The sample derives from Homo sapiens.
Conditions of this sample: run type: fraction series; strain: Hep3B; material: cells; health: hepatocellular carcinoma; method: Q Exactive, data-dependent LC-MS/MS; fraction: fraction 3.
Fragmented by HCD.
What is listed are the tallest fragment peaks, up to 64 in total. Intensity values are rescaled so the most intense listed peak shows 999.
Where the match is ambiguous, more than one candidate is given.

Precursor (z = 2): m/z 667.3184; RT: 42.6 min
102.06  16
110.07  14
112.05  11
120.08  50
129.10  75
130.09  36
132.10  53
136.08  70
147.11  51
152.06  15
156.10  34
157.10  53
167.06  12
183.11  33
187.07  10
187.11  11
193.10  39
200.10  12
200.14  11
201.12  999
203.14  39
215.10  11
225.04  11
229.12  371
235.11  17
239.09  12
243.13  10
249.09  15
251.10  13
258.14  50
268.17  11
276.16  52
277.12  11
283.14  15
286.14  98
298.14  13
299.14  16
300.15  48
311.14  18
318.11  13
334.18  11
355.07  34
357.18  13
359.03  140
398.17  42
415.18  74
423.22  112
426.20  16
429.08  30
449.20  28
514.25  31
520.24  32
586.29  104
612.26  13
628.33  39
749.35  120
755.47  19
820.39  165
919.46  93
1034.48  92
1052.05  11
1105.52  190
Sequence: DIADVAYYFEK
Assignment confidence: almost certain, 99%
Other candidates: nothing close
Modifications: none
Monoisotopic mass: 1332.6238 Da
Error: -1.2 ppm
Protein match: Epithelial cell adhesion molecule (EPCAM, P16422)
Residues: 208-218
Taxon: Homo sapiens
Peaks accounted for: {"y1": 147.11, "y2": 276.16, "y3": 423.22, "y4": 586.29, "y5": 749.35, "y6": 820.39, "y7": 919.46, "y8": 1034.48, "y9": 1105.52, "b2": 229.12, "b3": 300.15, "b4": 415.18, "b5": 514.25, "y1-H2O": 129.10, "y1-NH3": 130.09, "y2-H2O": 258.14, "a2": 201.12, "internal AD": 187.07, "internal DV-CO": 187.11, "internal DV": 215.10, "internal AY": 235.11, "internal FE": 277.12, "internal YF-CO": 283.14, "internal ADV": 286.14, "internal YF": 311.14, "internal VAY": 334.18, "internal ADVA": 357.18, "internal AYY": 398.17, "internal DVAY": 449.20, "Imm-E": 102.06, "Imm-F": 120.08, "Imm-Y": 136.08}